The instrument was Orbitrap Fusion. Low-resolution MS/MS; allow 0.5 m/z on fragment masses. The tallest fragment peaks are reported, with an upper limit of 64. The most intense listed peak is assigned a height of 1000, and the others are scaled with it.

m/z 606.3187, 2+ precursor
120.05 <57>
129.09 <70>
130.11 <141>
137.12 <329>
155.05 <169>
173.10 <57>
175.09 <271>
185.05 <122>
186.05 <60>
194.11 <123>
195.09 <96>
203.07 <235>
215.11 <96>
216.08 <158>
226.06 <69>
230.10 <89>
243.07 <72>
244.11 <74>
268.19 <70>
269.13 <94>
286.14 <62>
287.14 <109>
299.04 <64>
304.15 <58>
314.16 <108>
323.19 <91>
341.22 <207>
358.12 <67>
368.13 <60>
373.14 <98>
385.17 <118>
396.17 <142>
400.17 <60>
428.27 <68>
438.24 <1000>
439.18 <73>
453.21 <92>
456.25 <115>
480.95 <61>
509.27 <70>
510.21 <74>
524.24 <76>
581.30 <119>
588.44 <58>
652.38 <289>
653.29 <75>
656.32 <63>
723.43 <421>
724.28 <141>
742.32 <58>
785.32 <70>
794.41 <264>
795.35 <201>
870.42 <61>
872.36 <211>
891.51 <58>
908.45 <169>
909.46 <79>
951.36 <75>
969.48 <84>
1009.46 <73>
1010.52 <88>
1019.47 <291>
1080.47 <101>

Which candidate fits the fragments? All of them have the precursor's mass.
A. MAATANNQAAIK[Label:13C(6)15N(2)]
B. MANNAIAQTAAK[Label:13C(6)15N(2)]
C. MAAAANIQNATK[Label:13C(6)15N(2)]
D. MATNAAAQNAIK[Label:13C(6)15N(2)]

Best fit: D
b and y ion matches: 6 for A, 6 for B, 5 for C and 12 for D.

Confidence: 0.99
Interpreted peaks: [(723.43, "y7"), (137.12, "y1-H2O"), (652.38, "y6"), (175.09, "a2"), (794.41, "y8"), (203.07, "b2"), (908.45, "y9"), (155.05, "y1"), (724.28, "y7 isotope"), (185.05, "b2-H2O"), (581.30, "y5"), (1080.47, "y11"), (453.21, "y4"), (909.46, "y9 isotope"), (653.29, "y6 isotope"), (1009.46, "y10"), (268.19, "y2"), (286.14, "b3-H2O"), (400.17, "b4-H2O"), (742.32, "b8-NH3"), (304.15, "b3"), (891.51, "y9-NH3")]